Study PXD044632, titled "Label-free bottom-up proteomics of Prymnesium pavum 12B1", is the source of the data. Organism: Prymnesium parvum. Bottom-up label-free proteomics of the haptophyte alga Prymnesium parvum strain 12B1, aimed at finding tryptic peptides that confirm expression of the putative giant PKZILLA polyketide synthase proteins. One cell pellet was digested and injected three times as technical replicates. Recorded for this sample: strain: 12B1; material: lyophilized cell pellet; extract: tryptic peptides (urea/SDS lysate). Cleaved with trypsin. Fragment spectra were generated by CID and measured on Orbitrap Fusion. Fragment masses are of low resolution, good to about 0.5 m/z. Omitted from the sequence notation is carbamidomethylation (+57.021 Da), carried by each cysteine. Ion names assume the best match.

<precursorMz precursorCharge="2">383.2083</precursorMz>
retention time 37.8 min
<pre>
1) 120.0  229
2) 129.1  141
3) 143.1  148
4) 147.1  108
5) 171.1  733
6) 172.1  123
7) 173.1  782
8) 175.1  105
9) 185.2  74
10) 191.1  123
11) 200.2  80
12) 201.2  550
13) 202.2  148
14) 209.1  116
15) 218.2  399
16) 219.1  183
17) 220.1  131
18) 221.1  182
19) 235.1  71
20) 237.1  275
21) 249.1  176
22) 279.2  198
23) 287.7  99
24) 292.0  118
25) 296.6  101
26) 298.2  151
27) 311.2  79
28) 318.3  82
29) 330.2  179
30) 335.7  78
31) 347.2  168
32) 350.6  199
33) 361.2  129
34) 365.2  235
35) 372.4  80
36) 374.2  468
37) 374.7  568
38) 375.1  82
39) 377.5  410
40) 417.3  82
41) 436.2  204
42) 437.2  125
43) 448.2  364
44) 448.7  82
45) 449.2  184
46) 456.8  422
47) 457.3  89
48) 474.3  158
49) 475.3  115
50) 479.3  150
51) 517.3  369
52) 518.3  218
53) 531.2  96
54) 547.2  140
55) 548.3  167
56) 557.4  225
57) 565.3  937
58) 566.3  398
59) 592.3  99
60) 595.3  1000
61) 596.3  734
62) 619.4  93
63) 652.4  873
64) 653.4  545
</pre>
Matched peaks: 120.0 is immonium F, 143.1 is a2, 147.1 is y1, 171.1 is b2, 200.2 is y2-H2O, 218.2 is y2, 298.2 is y5^2+, 318.3 is b3, 330.2 is y3-NH3, 347.2 is y3, 374.2 is p-H2O^2+, 448.2 is y4, 548.3 is b5, 595.3 is y5, 619.4 is b6, 652.4 is y6
Top candidate: LGFTEAK 99%
Mods: none
Share of listed intensity explained: 32%
Bond coverage: 6 of 6
Protein: IPT/TIG domain-containing protein (AB1Y20_017818, A0AB34JN64)
Protein positions: 3799-3805
Measured neutral mass: 764.402 Da